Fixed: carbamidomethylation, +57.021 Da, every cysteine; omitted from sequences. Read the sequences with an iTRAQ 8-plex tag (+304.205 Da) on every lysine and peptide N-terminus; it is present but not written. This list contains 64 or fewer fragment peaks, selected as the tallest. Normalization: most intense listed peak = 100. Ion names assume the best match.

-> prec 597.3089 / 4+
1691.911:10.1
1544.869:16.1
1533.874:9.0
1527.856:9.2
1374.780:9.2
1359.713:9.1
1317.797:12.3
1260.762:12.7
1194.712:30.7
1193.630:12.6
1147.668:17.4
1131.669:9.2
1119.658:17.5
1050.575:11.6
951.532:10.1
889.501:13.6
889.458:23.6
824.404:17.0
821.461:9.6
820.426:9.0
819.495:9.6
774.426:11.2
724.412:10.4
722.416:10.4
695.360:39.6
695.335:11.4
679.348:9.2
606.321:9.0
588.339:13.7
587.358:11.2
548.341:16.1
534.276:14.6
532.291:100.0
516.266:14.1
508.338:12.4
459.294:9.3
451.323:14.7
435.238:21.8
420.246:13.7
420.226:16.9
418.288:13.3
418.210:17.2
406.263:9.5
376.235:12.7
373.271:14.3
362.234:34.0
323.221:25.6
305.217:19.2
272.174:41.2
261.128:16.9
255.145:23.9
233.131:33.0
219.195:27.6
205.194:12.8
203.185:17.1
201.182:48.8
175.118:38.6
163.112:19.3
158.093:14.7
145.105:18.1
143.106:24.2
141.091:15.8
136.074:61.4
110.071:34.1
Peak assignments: 175.118 is y1; 272.174 is y2; 435.238 is y3; 532.291 is y4; 695.360 is y5; 824.404 is y6; 362.234 is b1; 459.294 is b2; 587.358 is b3; 724.412 is b4; 951.532 is b6; 1147.668 is b8; 1260.762 is b9; 1317.797 is b10; 1374.780 is b11; 1691.911 is b14; 158.093 is y1-NH3; 255.145 is y2-NH3; 418.210 is y3-NH3; 722.416 is b12-H2O 2+; 1544.869 is b13-H2O; 110.071 is immonium H; 136.074 is immonium Y; 305.217 is intact tag
Match: GPQHARPVLGGSTEYPYPR
Confidence in the match: 0.99
Elemental formula: C100[13C]7H164N31[15N]O30
Theoretical neutral mass: 2385.2496 Da
Error: -18.1 ppm
Order taken from the database: A5-R6, P7-V8, S12-T13

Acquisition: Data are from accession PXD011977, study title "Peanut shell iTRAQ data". The biological source of the sample is Arachis hypogaea. The protease used was trypsin. Instrument of acquisition: TripleTOF 5600.